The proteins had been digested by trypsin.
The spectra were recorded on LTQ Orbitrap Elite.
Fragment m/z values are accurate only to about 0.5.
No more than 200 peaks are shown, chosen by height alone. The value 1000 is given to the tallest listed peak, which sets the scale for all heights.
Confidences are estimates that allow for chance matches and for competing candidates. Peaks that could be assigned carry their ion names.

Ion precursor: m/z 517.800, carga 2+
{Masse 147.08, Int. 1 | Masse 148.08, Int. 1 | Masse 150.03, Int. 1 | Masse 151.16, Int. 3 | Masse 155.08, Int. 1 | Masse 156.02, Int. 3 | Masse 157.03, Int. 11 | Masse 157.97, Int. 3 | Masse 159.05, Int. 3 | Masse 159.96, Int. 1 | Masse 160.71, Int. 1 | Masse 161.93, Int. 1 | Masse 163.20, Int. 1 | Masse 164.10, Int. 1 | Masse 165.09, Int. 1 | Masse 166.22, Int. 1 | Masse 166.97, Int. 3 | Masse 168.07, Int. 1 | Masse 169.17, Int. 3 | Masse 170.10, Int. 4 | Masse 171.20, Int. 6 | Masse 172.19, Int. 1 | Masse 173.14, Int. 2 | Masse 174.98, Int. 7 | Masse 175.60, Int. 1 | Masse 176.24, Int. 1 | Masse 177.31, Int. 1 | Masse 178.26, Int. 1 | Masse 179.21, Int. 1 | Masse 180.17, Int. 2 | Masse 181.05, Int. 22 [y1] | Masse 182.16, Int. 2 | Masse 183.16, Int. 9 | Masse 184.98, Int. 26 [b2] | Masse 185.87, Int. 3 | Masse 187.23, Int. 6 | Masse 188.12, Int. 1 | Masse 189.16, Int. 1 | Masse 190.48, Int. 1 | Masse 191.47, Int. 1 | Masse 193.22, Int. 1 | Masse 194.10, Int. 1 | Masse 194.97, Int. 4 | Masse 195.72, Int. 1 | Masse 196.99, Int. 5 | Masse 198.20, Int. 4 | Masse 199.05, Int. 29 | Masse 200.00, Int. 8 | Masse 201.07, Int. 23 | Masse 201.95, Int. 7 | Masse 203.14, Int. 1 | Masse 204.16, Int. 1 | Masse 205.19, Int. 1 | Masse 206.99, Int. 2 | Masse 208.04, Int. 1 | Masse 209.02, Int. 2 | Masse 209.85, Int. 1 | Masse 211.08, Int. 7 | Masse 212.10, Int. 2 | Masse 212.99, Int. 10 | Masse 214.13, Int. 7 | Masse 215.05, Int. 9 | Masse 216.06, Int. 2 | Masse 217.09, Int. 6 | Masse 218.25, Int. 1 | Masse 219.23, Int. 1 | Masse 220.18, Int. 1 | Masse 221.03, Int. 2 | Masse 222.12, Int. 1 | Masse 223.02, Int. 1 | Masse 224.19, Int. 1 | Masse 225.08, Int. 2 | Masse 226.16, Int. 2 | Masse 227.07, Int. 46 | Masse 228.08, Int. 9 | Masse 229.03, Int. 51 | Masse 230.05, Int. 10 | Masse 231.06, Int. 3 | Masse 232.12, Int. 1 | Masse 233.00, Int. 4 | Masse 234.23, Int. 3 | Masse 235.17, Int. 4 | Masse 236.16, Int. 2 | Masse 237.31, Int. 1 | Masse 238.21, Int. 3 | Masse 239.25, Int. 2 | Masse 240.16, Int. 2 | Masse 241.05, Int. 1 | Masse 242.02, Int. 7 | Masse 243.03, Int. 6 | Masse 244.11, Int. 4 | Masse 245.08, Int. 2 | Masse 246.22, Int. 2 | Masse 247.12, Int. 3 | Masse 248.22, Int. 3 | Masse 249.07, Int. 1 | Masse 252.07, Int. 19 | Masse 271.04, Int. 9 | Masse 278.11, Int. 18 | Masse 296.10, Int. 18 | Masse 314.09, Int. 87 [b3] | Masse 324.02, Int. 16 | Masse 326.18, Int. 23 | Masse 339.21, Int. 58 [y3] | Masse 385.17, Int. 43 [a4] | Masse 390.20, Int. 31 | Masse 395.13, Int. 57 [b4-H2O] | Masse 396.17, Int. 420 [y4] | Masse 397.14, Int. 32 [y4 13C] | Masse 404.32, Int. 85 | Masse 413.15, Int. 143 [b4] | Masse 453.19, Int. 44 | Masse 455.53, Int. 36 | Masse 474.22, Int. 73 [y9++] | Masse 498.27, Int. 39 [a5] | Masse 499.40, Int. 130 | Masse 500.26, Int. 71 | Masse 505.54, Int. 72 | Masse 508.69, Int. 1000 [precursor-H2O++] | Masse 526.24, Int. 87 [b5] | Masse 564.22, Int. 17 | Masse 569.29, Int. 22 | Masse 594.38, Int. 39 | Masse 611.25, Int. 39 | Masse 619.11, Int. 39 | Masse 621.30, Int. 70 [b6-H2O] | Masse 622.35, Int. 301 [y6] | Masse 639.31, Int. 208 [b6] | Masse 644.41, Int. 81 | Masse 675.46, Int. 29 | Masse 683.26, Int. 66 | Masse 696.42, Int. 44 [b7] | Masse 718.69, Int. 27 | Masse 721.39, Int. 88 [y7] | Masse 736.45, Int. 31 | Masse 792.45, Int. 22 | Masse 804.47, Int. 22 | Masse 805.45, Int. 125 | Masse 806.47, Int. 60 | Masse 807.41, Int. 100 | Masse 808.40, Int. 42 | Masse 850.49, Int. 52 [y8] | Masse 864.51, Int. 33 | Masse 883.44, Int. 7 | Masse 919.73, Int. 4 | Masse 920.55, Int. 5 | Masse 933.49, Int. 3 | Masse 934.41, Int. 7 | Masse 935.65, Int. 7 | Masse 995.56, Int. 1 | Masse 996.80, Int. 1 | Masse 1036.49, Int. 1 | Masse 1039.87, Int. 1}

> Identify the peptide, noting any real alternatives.
SPEVLLGSAR(+6.02) (prob. 99%)